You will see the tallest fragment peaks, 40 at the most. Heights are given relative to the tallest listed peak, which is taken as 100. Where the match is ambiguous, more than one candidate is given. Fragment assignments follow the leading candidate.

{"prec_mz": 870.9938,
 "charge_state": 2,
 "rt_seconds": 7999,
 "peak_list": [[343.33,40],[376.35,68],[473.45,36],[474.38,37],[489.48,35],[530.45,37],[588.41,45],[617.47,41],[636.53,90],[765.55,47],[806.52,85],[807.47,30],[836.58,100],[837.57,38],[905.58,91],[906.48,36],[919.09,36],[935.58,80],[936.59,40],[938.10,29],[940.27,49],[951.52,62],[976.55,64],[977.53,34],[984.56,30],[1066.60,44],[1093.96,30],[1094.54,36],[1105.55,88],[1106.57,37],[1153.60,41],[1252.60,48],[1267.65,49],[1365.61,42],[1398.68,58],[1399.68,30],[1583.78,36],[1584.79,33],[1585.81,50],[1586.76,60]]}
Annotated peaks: y1 +K[TMT6plex] = 376.35, y2 +L = 489.48, y3 +F = 636.53, y4 +E = 765.55, y5 +A = 836.58, y6 +V = 935.58, y7 +M = 1066.60, y8 +S = 1153.60, y9 +N = 1267.65, y10 +M = 1398.68, b1 +[TMT6plex]-L = 343.33, b2 +M = 474.38, b3 +N = 588.41, b5 +SM = 806.52, b6 +V = 905.58, b7 +A = 976.55, b8 +E = 1105.55, b9 +F = 1252.60, b10 +L = 1365.61, b5 13C = 807.47, y5 13C = 837.57, b6 13C = 906.48, y6 13C = 936.59, b7 13C = 977.53, b8 13C = 1106.57, y10 13C = 1399.68
Proposed peptide: [TMT6plex]-LMNSMVAEFLK[TMT6plex] (99%)
Molecular formula: C73[13C]8H135N15[15N]2O20S2
Mass error: +0.6 ppm
Intensity explained: 71%
Bond coverage: 10 of 10
Source protein: Adenylyl cyclase-associated protein (CAP2, A0A3Q1MG38)
Position in protein: 59-69
Protein's organism: Bos taurus
Stretches of unproven order: none

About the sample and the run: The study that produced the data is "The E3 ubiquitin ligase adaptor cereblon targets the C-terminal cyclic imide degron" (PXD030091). Species in the dataset: Homo sapiens and Bos taurus. Recorded for this sample: material: eye lens; extract: tryptic peptides, high-pH reversed-phase fraction; fraction: 4. Cleavage enzyme: trypsin. Data were collected with CID fragmentation on Orbitrap Fusion Lumos. Fragments were measured at unit resolution, so match them within 0.5 m/z.